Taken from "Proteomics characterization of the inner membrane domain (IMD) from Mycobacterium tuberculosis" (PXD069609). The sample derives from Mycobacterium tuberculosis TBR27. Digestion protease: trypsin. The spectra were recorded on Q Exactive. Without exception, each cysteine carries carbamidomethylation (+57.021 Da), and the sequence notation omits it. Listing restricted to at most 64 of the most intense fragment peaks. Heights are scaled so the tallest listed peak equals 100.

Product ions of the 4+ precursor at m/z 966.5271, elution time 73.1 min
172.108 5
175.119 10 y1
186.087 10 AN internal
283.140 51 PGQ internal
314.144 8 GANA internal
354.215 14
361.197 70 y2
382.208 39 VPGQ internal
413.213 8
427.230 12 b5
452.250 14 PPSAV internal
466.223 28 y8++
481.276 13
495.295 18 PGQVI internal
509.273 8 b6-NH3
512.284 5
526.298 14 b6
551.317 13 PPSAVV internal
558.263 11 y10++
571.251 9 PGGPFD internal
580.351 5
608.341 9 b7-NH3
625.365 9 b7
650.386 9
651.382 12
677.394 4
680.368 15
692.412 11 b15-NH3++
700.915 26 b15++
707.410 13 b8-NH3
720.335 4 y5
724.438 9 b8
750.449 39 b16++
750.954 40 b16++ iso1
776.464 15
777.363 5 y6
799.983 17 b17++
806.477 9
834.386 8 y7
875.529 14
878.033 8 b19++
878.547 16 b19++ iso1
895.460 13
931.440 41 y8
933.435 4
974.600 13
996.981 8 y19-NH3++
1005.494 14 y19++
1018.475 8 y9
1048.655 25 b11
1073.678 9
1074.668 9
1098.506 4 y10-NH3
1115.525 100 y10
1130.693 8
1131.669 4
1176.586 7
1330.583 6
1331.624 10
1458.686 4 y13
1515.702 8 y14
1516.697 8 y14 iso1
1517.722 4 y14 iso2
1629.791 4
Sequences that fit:
  IGANAVVVKPVPPSAVVVGVPGQVIGQSQPSPGGPFDWR (confidence 99%)
Mods: none
Formula: C177H280N48O49
Monoisotopic mass: 3862.0894 Da
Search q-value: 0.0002
Source protein: Serine acetyltransferase (cysE, P95231)
Residues: 144-182
Protein's organism: Mycobacterium tuberculosis